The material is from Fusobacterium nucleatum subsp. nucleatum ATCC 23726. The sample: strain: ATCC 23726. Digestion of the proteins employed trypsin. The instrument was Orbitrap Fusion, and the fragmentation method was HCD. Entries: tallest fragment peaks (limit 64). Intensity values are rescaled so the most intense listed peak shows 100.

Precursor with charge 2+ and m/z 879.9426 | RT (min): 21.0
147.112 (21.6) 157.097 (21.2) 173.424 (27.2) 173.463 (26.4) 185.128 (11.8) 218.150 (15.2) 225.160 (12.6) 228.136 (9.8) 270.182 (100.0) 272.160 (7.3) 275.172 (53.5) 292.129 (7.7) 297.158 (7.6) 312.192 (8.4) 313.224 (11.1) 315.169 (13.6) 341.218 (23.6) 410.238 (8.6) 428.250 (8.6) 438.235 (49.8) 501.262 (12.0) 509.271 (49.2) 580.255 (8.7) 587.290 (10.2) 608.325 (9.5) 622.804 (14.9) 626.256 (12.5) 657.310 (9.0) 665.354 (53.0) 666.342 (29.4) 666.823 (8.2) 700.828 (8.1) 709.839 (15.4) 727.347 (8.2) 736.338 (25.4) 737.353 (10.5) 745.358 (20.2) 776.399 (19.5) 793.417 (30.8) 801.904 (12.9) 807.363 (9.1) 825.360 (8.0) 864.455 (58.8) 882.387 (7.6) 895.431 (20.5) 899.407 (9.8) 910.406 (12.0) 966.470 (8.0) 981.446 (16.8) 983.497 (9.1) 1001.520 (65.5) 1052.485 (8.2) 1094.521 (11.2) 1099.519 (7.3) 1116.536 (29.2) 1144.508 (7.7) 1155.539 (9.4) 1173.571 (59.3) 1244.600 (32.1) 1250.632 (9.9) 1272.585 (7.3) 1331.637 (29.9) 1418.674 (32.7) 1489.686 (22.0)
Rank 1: GVIASSAGN(deam)HAQGVAYGAK (0.99)
Modifications: deamidation on N9
Cleavages seen: 16 of 18
Protein's organism: Fusobacterium nucleatum
Neutral mass: 1757.871 Da
Order not fixed by the main ion series: G1-V2, G13-V14
Identified fragments: y1 = 147.112, y2 = 218.150, y3 = 275.172, y4 = 438.235, y5 = 509.271, y7 = 665.354, y8 = 793.417, y9 = 864.455, y10 = 1001.520, y10++ = 501.262, y11 = 1116.536, y12 = 1173.571, y12++ = 587.290, y13 = 1244.600, y13++ = 622.804, y14 = 1331.637, y15 = 1418.674, y15++ = 709.839, y16 = 1489.686, y16++ = 745.358, y17++ = 801.904, b2 = 157.097, b3 = 270.182, b4 = 341.218, b5 = 428.250, b10 = 895.431, b11 = 966.470, b12 = 1094.521, b14 = 1250.632, y8-NH3 = 776.399, y11-NH3 = 1099.519, y14-H2O++ = 657.310, y15-H2O++ = 700.828, y16-H2O++ = 736.338, b5-H2O = 410.238, a4 = 313.224, IA internal = 185.128, GVA internal = 228.136, IAS internal = 272.160, AYG internal = 292.129